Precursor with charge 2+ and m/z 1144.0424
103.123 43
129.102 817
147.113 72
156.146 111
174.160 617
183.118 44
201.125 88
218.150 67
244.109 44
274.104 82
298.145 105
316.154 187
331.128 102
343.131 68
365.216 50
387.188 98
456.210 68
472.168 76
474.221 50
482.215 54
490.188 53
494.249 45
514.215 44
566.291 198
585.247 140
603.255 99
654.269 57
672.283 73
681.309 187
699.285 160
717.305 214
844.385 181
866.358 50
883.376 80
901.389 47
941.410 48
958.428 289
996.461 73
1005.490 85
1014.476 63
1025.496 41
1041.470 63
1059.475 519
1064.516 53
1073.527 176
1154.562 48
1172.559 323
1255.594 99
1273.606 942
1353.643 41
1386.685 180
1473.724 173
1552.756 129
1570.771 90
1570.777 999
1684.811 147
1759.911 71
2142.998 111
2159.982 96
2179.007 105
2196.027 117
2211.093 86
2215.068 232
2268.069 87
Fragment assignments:
129.10: y1-H2O
147.11: y1
201.13: b2
218.15: y2
274.10: internal-SDA
316.15: b3
365.22: y3
387.19: b4
456.21: b5-H2O
474.22: b5
566.29: y5
585.25: b6-H2O
717.31: b7
844.39: y7
883.38: b9-H2O
901.39: b9
958.43: y8
996.46: b10-H2O
1014.48: b10
1041.47: y9-H2O
1059.48: y9
1172.56: y10
1255.59: y11-H2O
1273.61: y11
1386.69: y12
1473.72: y13
1552.76: y14-H2O
1570.78: y14
1684.81: y15
Sequence: LSDASENPSITLTNYDSNFAK, probability 99%
Mods: none
Calculated monoisotopic mass: 2286.0652 Da
Share of listed intensity explained: 65%
Backbone bonds with an ion: 17 of 20
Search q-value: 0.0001
Precursor neutral mass: 2286.070 Da

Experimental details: Proteolytic enzyme: trypsin.